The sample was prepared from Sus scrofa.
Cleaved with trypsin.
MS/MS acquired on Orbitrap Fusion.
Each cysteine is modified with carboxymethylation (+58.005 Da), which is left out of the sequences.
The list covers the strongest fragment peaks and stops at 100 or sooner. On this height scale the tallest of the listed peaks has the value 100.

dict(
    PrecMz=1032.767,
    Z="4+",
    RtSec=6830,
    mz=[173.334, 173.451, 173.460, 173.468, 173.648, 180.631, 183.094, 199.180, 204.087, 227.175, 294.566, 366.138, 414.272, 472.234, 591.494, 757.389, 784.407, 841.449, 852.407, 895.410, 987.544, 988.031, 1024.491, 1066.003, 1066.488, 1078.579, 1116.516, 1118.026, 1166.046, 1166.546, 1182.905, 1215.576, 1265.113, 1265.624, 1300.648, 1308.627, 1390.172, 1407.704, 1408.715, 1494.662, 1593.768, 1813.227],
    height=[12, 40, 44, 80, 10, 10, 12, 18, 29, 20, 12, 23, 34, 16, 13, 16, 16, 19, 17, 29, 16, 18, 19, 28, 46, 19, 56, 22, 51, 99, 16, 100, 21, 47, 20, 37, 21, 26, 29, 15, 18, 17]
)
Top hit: IILKDPGPEDLGTYSVVVTDADEEISASHTLTQEELDK
Posterior probability: 90%
Elemental formula: C179H287N43O68 | Calculated mass: 4127.0322 Da | Backbone bonds with an ion: 10 of 37 | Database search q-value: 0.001 | Source protein: Myomesin-3 (MYOM3, A0A4X1VZ22) | Location: 1116-1153 | Precursor neutral mass: 4127.039 Da | Order taken from the database: L3-D10, L11-T13, D20-A27, S28-K38
Assignments:
a2+ 199.180
b2+ 227.175
b16-NH3++ 841.449
y19++ 1066.003
b10+ 1078.579
y20++ 1116.516
y21++ 1166.046
y21++ 13C 1166.546
y22++ 1215.576
y23++ 1265.113
y23++ 13C 1265.624
y11+ 1300.648
y24++ 1308.627
y25++ 1390.172